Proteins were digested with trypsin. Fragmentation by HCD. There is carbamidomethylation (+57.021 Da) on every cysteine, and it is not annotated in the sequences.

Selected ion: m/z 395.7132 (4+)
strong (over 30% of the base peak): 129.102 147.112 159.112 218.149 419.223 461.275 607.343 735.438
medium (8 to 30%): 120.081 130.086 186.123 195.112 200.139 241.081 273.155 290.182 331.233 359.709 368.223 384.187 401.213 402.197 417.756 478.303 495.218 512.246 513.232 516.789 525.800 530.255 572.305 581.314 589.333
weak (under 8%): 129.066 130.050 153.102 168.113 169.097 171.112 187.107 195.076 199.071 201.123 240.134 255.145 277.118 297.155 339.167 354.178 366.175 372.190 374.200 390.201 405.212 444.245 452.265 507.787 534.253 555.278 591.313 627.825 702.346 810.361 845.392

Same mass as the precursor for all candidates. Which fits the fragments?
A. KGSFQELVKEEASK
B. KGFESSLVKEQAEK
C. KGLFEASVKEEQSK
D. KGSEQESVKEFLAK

Candidate D.

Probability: 99%
Interpreted peaks: [(129.102, "y1-H2O"), (218.149, "y2"), (735.438, "y6"), (461.275, "y8²⁺"), (147.112, "y1"), (607.343, "y5"), (159.112, "int(SV-CO)"), (402.197, "b4"), (130.086, "y1-NH3"), (120.081, "Imm-F"), (516.789, "y9-H2O²⁺"), (186.123, "b2"), (368.223, "y6²⁺"), (331.233, "y3"), (384.187, "b4-H2O"), (478.303, "y4"), (589.333, "y5-H2O"), (273.155, "b3"), (530.255, "b5"), (417.756, "y7²⁺"), (513.232, "b5-NH3"), (512.246, "b5-H2O"), (359.709, "y6-NH3²⁺"), (200.139, "y2-H2O"), (581.314, "y10-NH3²⁺"), (169.097, "b2-NH3"), (255.145, "b3-H2O"), (187.107, "int(SV)"), (277.118, "int(EF)"), (405.212, "int(KEF)"), (201.123, "y2-NH3"), (390.201, "int(EFL)"), (452.265, "y8-H2O²⁺"), (168.113, "b2-H2O"), (444.245, "int(ESVK)"), (845.392, "b8"), (374.200, "a4"), (372.190, "int(EFL-H2O)")]